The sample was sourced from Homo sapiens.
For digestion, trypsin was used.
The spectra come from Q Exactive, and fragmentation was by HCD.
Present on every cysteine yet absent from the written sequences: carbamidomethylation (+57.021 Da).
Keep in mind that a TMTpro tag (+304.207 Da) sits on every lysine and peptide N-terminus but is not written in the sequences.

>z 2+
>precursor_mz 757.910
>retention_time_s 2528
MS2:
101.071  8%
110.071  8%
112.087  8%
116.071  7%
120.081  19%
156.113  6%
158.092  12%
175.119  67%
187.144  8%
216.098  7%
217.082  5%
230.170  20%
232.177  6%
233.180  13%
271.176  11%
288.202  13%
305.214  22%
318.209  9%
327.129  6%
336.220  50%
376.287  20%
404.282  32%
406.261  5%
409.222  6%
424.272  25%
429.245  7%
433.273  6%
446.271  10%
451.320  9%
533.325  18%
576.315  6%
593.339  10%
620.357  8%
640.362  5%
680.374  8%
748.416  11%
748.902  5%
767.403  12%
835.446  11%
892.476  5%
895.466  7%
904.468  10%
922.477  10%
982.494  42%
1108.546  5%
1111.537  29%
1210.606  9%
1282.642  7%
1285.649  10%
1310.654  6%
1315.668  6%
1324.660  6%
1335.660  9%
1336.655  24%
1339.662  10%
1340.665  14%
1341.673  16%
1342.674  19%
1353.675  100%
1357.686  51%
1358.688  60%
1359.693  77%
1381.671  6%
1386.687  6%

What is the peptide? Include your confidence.
VESQSSFGTLR
Chance of being right: 99%
Next best: none

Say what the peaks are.
175.119 -> y1, 288.202 -> y2, 446.271 -> y4, 593.339 -> y5, 680.374 -> y6, 767.403 -> y7, 895.466 -> y8, 982.494 -> y9, 1111.537 -> y10, 404.282 -> b1, 533.325 -> b2, 620.357 -> b3, 748.416 -> b4, 835.446 -> b5, 922.477 -> b6, 158.092 -> y1-NH3, 271.176 -> y2-NH3, 429.245 -> y4-NH3, 576.315 -> y5-NH3, 904.468 -> b6-H2O, 376.287 -> a1, 748.902 -> parent-H2O²⁺, 101.071 -> imm(Q), 112.087 -> imm(R-NH3), 120.081 -> imm(F), 305.214 -> intact tag

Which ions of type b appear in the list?
b1, b2, b3, b4, b5 and b6.

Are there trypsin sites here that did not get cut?
Zero.

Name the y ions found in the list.
y1, y2, y4, y5, y6, y7, y8, y9 and y10.